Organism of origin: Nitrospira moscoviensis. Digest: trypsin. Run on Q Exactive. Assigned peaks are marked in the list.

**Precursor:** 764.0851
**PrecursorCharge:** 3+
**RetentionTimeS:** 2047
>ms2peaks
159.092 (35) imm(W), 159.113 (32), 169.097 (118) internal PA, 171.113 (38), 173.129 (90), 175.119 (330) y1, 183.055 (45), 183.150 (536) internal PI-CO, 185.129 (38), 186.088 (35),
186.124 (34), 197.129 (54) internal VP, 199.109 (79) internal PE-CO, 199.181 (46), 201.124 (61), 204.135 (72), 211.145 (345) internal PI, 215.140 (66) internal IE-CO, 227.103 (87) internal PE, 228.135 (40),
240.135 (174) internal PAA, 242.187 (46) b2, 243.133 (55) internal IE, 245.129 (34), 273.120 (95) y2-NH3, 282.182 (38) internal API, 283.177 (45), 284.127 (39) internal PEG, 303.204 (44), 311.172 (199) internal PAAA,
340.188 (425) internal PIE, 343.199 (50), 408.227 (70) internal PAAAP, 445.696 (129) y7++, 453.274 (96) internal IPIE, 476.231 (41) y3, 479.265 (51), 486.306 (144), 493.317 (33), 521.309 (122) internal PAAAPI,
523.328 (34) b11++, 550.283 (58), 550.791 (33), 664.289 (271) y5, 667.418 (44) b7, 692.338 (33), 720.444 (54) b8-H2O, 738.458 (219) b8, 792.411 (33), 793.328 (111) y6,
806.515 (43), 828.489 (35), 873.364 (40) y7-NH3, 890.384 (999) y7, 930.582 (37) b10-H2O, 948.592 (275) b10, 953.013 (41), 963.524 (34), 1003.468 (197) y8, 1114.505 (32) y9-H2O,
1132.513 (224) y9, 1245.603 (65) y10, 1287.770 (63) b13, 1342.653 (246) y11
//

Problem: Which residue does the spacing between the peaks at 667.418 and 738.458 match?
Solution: The peaks are 71.040 apart, matching alanine (A) with residue mass 71.037.

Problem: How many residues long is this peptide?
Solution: It contains 21 residues.

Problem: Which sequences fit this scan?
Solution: LKSVPAAAPIPIELPEGMWDR
How sure: high, 99%

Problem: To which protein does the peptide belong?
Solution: DUF2934 domain-containing protein (NITMOv2_3827, A0A0K2GGZ9), residues 11 to 31.

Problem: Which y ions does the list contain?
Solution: y1, y3, y5, y6, y7, y8, y9, y10 and y11.

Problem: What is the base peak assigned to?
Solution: The annotation at m/z 890.384 is y7, which stands for the last 7 residues (PEGMWDR), charge 1+.

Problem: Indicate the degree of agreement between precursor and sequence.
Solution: m/z (calc) = 764.0803; error = +6.3 ppm.